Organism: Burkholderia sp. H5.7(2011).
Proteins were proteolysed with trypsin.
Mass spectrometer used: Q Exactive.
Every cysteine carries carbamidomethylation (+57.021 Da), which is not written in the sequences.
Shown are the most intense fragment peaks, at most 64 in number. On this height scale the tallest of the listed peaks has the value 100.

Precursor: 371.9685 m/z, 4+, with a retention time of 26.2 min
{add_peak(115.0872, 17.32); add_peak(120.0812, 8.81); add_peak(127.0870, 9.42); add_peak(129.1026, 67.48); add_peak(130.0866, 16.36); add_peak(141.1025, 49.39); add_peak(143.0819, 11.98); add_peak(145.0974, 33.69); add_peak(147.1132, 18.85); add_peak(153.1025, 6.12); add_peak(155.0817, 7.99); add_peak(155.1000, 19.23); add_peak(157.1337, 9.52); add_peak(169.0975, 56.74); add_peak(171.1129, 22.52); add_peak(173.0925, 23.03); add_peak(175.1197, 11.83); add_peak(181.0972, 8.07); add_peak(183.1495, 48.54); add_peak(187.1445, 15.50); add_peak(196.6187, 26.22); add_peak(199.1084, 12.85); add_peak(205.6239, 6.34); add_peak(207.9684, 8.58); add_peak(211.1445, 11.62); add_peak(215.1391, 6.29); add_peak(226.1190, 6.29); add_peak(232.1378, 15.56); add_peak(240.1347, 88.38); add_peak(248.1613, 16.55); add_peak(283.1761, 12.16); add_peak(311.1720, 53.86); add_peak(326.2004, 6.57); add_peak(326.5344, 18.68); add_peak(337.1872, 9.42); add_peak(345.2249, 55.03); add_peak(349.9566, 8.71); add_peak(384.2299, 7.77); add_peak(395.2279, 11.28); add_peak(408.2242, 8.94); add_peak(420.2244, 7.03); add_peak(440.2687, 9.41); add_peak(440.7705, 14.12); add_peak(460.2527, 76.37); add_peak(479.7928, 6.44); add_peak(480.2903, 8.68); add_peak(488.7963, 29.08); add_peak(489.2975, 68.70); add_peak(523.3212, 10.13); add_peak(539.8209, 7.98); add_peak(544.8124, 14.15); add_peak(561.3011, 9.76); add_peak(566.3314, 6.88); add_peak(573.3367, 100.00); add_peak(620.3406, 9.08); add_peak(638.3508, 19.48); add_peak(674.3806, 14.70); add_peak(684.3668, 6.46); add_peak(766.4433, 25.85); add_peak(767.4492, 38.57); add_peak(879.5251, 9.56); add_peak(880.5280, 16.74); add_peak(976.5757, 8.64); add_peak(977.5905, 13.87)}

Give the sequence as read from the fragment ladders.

Neutral precursor mass: 1483.845 Da, from m/z 371.9685 at charge 4+.

For the y series, read from the C-terminus and start from water plus a proton (19.018):
y1 147.1132: +128.0954 = K
y2 248.1613: +101.0481 = T
y3 395.2279: +147.0666 = F
y4 523.3212: +128.0933 = K
y5 638.3508: +115.0296 = D
y6 766.4433: +128.0925 = K
y7 879.5251: +113.0818 = L/I
y8 976.5757: +97.0506 = P
The whole peptide (MH+) lies 508.28 above the last y ion, matching a gap that this step does not resolve

Here is the b series, read from the N-terminus and starting from a proton (1.007):
b2 169.0975: +168.0902 = a gap that may be A + P (this step gives no order)
b3 240.1347: +71.0372 = A
b4 311.1720: +71.0373 = A
b5 408.2242: +97.0522 = P

Between the cleavages of b 408.2242 and y 976.5757, by the precursor mass: 101.06 = T

Reading, N- to C-terminus: <168.0902>AAPTPLKDKFTK (unresolved stretches are given as masses). Leu and Ile weigh the same, so both are written L.

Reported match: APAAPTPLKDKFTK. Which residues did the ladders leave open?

168.0902 Da is AP, whose residues add up to 168.090.
Peptide mass: 1483.840 Da (calculated).

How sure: confident, 99%
Matched peaks: imm F at 120.0812; y1-18 at 129.1026; y1-17 at 130.0866; a2 at 141.1025; y1 at 147.1132; b2 at 169.0975; b3 at 240.1347; y2 at 248.1613; a4 at 283.1761; b4 at 311.1720; y8^3 at 326.2004; PAAP internal at 337.1872; y3 at 395.2279; b5 at 408.2242; y7^2 at 440.2687; y8-18^2 at 479.7928; y8-17^2 at 480.2903; y8^2 at 488.7963; y4 at 523.3212; y5-18 at 620.3406; y5 at 638.3508; y6 at 766.4433; y7 at 879.5251; y8 at 976.5757